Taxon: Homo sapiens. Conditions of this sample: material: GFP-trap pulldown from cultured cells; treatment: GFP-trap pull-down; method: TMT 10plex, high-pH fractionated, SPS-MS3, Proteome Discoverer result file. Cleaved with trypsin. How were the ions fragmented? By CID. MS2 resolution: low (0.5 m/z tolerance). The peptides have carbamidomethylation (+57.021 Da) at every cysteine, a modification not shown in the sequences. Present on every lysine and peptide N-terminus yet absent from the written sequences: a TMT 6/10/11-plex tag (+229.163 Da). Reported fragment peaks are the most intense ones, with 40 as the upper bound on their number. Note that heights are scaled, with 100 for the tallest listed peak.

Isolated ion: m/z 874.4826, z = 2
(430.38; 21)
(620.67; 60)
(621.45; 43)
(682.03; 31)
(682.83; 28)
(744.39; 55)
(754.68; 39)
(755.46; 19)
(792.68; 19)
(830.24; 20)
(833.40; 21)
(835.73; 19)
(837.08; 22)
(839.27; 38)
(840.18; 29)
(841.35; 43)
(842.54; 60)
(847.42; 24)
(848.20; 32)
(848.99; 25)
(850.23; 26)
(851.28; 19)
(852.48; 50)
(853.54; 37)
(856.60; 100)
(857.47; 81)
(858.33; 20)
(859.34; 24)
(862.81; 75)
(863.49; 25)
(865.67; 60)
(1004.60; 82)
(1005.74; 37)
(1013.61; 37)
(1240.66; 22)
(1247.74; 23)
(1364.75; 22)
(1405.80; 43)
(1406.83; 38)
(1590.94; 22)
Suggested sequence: ISAGADQALATLTMR
Estimated probability: 0.90
PTMs: only the fixed ones | Error: +0.3 ppm | Cleavages seen: 4 of 14 | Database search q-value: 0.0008 | Protein's organism: Homo sapiens | Precursor neutral mass: 1746.951 Da | Residues whose order the peaks leave open: G4-D6, Q7-R15
Peak labels: 430.38 [b_2], 744.39 [b_6], 865.67 [p-H2O²⁺], 1004.60 [y_9], 1005.74 [y_9 isotope], 1247.74 [y_12], 1405.80 [y_14], 1406.83 [y_14 isotope]